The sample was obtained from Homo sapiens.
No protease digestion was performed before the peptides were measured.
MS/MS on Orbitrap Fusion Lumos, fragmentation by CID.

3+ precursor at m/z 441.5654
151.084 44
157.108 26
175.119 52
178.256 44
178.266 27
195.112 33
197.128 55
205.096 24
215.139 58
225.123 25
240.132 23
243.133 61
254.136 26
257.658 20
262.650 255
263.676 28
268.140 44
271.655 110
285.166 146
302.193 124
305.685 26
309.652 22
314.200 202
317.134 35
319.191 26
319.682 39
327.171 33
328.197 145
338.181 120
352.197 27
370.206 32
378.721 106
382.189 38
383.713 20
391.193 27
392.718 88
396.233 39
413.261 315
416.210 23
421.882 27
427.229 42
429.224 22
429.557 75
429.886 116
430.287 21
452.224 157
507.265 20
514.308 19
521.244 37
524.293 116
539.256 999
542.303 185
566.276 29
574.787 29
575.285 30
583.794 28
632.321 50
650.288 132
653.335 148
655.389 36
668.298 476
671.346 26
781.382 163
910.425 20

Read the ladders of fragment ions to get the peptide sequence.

The precursor at m/z 441.5654 with charge 3+ has a neutral mass of 1321.674 Da.

y ions: C-terminus first, starting mass water plus a proton (19.018):
y1 175.119: +156.101 = R
y2 338.181: +163.062 = Y
y3 452.224: +114.043 = N
y4 539.256: +87.032 = S
y5 668.298: +129.042 = E
y6 781.382: +113.084 = L/I
y7 910.425: +129.043 = E
What remains between the final y ion and the whole peptide (MH+)? 412.26 = a gap, not read here

b series | from N-terminus | start H+ (1.007):
b2 285.166: +284.159 = a gap, perhaps Q + R
b3 413.261: +128.095 = K
b4 542.303: +129.042 = E
b5 655.389: +113.086 = L/I

These singly charged ions give only part of the sequence: (284.159 Da)KELESNYR. L is written for L/I.

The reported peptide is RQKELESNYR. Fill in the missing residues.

Gap 284.159 -> RQ (284.160)
The peptide's calculated mass is 1321.674 Da.

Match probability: 0.99
Annotated peaks:
175.119: y1
338.181: y2
452.224: y3
539.256: y4
668.298: y5
781.382: y6
391.193: y6²⁺
910.425: y7
583.794: y9²⁺
285.166: b2
413.261: b3
542.303: b4
271.655: b4²⁺
655.389: b5
328.197: b5²⁺
392.718: b6²⁺
574.787: b9²⁺
157.108: y1-H2O
521.244: y4-H2O
650.288: y5-H2O
382.189: y6-H2O²⁺
268.140: b2-NH3
396.233: b3-NH3
524.293: b4-H2O
262.650: b4-H2O²⁺
319.191: b5-H2O²⁺
319.682: b5-NH3²⁺
383.713: b6-H2O²⁺
427.229: b7-H2O²⁺
566.276: b9-NH3²⁺
514.308: a4
215.139: EL-CO internal
225.123: EL-H2O internal
243.133: EL internal
575.285: b9²⁺+i